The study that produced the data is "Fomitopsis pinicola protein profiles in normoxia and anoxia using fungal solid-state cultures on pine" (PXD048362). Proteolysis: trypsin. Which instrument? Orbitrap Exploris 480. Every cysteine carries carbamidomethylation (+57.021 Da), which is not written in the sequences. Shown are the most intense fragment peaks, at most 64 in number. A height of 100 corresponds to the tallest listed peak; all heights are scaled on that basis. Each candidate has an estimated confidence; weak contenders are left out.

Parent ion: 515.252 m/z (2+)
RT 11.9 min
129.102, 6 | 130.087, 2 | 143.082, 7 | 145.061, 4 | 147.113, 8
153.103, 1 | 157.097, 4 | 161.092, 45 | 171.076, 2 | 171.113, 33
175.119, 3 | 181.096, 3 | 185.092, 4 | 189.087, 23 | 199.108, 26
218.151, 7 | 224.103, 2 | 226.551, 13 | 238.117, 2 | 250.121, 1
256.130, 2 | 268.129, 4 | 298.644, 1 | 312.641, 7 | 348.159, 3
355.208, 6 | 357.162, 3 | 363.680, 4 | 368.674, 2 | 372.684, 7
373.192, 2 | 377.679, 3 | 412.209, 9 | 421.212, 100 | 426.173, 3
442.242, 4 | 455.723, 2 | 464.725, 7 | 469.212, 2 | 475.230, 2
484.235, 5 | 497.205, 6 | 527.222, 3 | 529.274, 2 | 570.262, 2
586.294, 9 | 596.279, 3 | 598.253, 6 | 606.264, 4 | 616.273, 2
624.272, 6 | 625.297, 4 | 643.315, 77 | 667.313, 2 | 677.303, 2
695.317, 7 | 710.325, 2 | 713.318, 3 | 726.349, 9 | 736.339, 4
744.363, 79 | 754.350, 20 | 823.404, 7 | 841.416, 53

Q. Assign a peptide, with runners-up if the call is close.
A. TSPTGGSSHAK, probability 0.99

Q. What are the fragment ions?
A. y1-H2O at 129.102, y1-NH3 at 130.087, int GS at 145.061, y1 at 147.113, int SP-CO at 157.097, a2 at 161.092, b2-H2O at 171.076, int PT-CO at 171.113, int PT-H2O at 181.096, int SP at 185.092, b2 at 189.087, int PT at 199.108, y2 at 218.151, int PTG-H2O at 238.117, int PTG at 256.130, b3-H2O at 268.129, y3 at 355.208, y8-H2O 2+ at 363.680, y8 2+ at 372.684, y9-H2O 2+ at 412.209, y9 2+ at 421.212, y4 at 442.242, y10-H2O 2+ at 455.723, y10 2+ at 464.725, y5 at 529.274, y6 at 586.294, y7 at 643.315, y8-H2O at 726.349, y8 at 744.363, y9-H2O at 823.404, y9 at 841.416

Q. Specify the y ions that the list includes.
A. y1, y2, y3, y4, y5, y6, y7, y8, y9 and y10.

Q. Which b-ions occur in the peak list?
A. b2.